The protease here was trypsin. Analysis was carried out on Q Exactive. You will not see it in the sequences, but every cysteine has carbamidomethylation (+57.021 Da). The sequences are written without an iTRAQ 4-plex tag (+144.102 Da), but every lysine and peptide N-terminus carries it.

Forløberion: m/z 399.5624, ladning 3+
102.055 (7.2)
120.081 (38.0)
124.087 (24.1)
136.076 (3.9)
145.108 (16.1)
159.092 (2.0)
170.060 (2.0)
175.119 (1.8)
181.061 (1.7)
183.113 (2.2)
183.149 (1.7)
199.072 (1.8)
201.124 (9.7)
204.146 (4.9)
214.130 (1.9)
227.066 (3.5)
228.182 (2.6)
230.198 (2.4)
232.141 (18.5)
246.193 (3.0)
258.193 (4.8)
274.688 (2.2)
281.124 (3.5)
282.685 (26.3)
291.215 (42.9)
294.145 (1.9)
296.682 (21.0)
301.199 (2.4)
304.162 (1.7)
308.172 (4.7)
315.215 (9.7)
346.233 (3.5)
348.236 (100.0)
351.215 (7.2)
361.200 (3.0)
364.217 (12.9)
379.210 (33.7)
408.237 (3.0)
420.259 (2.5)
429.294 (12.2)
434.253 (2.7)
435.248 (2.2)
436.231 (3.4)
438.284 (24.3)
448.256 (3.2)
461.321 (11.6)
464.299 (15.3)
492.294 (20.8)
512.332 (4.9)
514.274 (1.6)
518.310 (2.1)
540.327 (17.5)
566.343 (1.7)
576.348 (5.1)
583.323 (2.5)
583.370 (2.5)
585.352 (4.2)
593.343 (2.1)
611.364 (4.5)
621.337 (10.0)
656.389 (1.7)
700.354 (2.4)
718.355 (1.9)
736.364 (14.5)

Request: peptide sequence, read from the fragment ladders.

Neutral mass 1195.665 Da (precursor m/z 399.5624, 3+).

y series, C-terminal end first, starting from the mass of water plus a proton (19.018):
y1 291.215: +272.197 = K(+144.10)
y2 348.236: +57.021 = G
y3 461.321: +113.085 = L/I
y4 576.348: +115.027 = D
From the last y ion up to MH+: 620.32 = unidentified residues

Reading from the N-terminal end, the b series starts at a proton (1.007):
b1 232.141: +231.134 = S with the terminal +144.10
b2 379.210: +147.069 = F
b3 492.294: +113.084 = L/I
b4 621.337: +129.043 = E
b5 736.364: +115.027 = D
From the last b ion to the whole peptide (MH+, less water): 442.30 = unidentified residues

The sequence assigned to this spectrum is SFLEDLGK, and its computed mass is 1195.669 Da. The mass differences alone cannot distinguish L from I.

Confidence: almost certain
Explained peaks:
| m/z | ion |
|---|---|
| 291.215 | y1 |
| 348.236 | y2 |
| 461.321 | y3 |
| 576.348 | y4 |
| 232.141 | b1 |
| 379.210 | b2 |
| 492.294 | b3 |
| 621.337 | b4 |
| 736.364 | b5 |
| 361.200 | b2-H2O |
| 718.355 | b5-H2O |
| 204.146 | a1 |
| 351.215 | a2 |
| 464.299 | a3 |
| 593.343 | a4 |
| 102.055 | immonium E |
| 120.081 | immonium F |
| 145.108 | tag ion |